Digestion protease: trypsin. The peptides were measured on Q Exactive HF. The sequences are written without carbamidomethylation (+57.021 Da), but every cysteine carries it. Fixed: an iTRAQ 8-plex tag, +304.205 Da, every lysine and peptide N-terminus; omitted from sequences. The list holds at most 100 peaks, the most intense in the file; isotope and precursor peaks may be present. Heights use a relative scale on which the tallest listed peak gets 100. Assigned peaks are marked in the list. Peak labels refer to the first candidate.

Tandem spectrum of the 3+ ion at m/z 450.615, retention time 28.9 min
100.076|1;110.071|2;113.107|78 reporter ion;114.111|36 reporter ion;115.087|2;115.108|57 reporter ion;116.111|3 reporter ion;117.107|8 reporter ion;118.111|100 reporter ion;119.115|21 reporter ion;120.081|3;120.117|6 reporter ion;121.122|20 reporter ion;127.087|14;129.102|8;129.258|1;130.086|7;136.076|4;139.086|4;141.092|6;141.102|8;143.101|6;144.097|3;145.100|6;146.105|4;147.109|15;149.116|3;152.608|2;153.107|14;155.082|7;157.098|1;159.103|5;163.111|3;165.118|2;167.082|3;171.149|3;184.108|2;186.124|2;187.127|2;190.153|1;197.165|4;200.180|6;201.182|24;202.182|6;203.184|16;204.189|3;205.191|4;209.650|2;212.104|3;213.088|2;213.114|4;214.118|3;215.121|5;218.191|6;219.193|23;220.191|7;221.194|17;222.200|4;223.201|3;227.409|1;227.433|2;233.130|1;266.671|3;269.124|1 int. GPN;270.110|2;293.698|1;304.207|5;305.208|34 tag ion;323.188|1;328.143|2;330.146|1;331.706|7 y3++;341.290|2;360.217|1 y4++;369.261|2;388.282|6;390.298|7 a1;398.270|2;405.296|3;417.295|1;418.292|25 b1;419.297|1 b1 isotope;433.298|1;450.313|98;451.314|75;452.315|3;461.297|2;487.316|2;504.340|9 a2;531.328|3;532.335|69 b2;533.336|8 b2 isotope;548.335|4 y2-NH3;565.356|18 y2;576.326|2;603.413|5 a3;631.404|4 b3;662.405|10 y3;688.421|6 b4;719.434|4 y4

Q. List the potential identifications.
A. LNVGPNK 0.95